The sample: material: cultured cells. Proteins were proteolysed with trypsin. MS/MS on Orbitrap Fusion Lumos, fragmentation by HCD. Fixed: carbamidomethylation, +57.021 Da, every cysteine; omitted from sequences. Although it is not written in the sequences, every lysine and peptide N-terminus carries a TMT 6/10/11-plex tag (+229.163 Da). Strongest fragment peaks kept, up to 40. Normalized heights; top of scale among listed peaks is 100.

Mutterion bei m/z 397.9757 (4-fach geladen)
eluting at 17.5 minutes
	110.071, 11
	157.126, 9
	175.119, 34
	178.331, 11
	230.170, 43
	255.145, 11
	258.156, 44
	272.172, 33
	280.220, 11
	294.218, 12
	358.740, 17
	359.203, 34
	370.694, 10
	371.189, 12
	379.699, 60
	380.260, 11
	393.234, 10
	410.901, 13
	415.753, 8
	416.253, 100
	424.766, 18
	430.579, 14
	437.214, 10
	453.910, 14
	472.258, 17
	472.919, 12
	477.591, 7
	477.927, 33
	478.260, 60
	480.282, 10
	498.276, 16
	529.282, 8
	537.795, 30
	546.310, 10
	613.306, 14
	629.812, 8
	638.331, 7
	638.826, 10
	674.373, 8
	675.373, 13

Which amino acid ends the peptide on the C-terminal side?
Arginine, R.

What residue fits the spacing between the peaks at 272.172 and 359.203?
Difference 87.031, in line with serine (S) (residue mass 87.032).

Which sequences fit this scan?
KEDQDRSPR
Chance of being right: 0.99

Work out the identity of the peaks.
175.119 is y1 | 230.170 is intact tag | 255.145 is y2-NH3 | 258.156 is y4++ | 272.172 is y2 | 294.218 is b1++ | 358.740 is b2++ | 359.203 is y3 | 370.694 is y6-H2O++ | 371.189 is y6-NH3++ | 379.699 is y6++ | 410.901 is b6+++ | 416.253 is b3++ | 437.214 is y7++ | 472.258 is b8+++ | 480.282 is b4++ | 498.276 is y4-NH3 | 529.282 is b5-NH3++ | 537.795 is b5++ | 613.306 is y5-NH3

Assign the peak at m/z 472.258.
For m/z 472.258, the assignment is b8+++: the first 8 residues (KEDQDRSP), charge 3+.

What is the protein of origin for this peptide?
Germinal-center associated nuclear protein (MCM3AP, O60318), residues 294 to 302.

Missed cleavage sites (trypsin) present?
2, after K1 and R6.